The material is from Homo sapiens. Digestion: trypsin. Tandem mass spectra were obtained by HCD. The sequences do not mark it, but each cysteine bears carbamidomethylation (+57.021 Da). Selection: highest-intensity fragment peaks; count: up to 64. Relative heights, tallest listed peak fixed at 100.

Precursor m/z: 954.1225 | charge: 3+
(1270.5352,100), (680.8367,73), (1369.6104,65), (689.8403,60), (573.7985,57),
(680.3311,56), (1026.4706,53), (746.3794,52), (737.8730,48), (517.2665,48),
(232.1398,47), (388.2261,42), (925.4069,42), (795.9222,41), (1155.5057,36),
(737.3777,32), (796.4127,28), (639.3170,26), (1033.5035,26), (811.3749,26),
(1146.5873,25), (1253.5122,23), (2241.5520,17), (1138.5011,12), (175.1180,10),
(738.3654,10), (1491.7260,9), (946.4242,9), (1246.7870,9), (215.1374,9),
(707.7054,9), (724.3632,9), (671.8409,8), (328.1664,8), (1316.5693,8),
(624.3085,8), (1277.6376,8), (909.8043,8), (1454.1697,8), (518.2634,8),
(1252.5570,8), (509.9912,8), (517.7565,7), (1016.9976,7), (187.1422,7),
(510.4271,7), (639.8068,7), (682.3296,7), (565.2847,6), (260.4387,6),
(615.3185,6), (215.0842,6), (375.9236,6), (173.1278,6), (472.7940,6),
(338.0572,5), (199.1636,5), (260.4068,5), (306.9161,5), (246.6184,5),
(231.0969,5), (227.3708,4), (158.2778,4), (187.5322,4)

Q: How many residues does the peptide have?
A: Its length is 25 residues.

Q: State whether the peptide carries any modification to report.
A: None.

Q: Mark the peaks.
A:
y1 +R 175.1180
y2 +G 232.1398
y4 +GV 388.2261
y5 +E 517.2665
y6 +Y 680.3311
y7 +M 811.3749
y8 +N 925.4069
y9 +T 1026.4706
y10 +E 1155.5057
y11 +D 1270.5352
y12 +V 1369.6104
b9 1033.5035
b10 +I 1146.5873
b10++ 573.7985
b11 +M 1277.6376
b11++ 639.3170
b12++ +T 689.8403
b13++ +L 746.3794
b14++ +V 795.9222
y10-NH3 1138.5011
y11-NH3 1253.5122
b10-NH3++ 565.2847
b12-H2O++ 680.8367
b13-H2O++ 737.3777
b13-NH3++ 737.8730
b18-NH3++ 1016.9976
int LT-CO 187.1422
int LT 215.1374
int TE 231.0969

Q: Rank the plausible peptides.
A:
  KHAHLTDTEIMTLVDETNMYEGVGR: confident

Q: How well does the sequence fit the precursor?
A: We calculate m/z 954.1250, so the error is -2.6 ppm.

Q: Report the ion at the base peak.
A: The ion observed at m/z 1270.5352 is y11. It represents the last 11 residues (DETNMYEGVGR), charge 1+.

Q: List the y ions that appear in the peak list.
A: y1, y2, y4, y5, y6, y7, y8, y9, y10, y11 and y12.